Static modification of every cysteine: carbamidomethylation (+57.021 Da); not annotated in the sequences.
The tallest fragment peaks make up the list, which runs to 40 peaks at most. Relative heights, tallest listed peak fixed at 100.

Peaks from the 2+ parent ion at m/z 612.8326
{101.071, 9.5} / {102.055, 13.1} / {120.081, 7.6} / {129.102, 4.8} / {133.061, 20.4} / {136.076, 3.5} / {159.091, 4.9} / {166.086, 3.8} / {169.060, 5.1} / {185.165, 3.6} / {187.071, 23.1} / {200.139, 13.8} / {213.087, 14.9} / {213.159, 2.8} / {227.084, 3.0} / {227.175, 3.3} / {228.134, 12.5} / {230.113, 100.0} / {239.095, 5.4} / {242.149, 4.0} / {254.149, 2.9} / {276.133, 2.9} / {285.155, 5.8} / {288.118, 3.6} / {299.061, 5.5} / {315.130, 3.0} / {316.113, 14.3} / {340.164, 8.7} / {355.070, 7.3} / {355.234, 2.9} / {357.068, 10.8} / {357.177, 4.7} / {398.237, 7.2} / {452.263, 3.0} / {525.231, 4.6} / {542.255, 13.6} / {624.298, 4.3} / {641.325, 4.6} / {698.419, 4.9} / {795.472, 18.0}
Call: NLENAVILQPN
Probability: 99%
Elemental formula: C53H89N15O18 | Calculated monoisotopic mass: 1223.6510 Da | Precursor mass error: -0.3 ppm | Matched intensity: 66% | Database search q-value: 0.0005 | Observed mass: 1223.651 Da | Peptide ends: one end was not made by the enzyme
Labelled peaks:
m/z 230.113: y2
m/z 133.061: y1
m/z 213.087: y2-NH3
m/z 200.139: a2
m/z 542.255: b5
m/z 102.055: imm E
m/z 228.134: b2
m/z 101.071: imm Q
m/z 340.164: y3-H2O
m/z 398.237: internal NAVI
m/z 285.155: internal NAV
m/z 357.177: b3
m/z 641.325: b6
m/z 525.231: b5-NH3
m/z 624.298: b6-NH3
m/z 242.149: internal LQ
m/z 185.165: internal VI-CO
m/z 227.175: internal IL
m/z 315.130: internal ENA
m/z 355.234: internal ILQ
m/z 213.159: internal VI

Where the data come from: The digestion used trypsin. Measured on Q Exactive HF (HCD).